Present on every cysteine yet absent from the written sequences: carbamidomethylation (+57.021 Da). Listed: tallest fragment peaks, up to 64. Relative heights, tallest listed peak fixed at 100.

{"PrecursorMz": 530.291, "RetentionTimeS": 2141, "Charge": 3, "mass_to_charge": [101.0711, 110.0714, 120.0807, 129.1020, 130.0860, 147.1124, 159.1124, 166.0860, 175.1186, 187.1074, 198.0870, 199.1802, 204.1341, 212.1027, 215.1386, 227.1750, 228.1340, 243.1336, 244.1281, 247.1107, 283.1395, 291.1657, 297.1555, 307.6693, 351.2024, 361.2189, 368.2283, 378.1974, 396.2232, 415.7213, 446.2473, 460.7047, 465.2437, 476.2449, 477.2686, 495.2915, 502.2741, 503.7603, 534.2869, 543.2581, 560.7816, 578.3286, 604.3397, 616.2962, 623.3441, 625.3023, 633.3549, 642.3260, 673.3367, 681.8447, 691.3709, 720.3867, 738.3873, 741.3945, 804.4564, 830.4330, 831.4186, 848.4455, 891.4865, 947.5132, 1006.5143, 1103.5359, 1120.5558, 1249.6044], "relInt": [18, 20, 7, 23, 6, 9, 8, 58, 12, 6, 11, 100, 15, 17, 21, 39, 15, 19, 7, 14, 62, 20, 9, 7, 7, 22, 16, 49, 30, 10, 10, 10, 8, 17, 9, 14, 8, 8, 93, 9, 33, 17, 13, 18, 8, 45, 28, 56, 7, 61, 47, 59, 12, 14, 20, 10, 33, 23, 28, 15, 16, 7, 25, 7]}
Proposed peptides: {"LLLENDSLSKDVSR": "firm, 99%"}
Modifications: none; Chemical formula: C67H117N19O25; Theoretical neutral mass: 1587.8468 Da; Protein's organism: Homo sapiens
Fragment assignments:
175.1186,y1
361.2189,y3
476.2449,y4
604.3397,y5
691.3709,y6
804.4564,y7
891.4865,y8
446.2473,y8++
1006.5143,y9
503.7603,y9++
1120.5558,y10
560.7816,y10++
1249.6044,y11
625.3023,y11++
681.8447,y12++
738.3873,y13++
227.1750,b2
1103.5359,y10-NH3
616.2962,y11-H2O++
673.3367,y12-NH3++
199.1802,a2
Further peaks fit a co-eluting peptide: VM[Oxidation]PNAIVQSVGVSSGK (3+), giving y1 147.1124, y2 204.1341, b2 247.1107, y3 291.1657, y4 378.1974, y5 477.2686, y6 534.2869, y7 633.3549, b6 642.3260, y8 720.3867, b7 741.3945, y9 848.4455, y10 947.5132

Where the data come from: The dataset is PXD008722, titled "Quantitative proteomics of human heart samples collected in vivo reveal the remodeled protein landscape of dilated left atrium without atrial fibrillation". Species of origin: Homo sapiens. The enzyme used for digestion was trypsin. Recorded with HCD fragmentation (instrument: Q Exactive).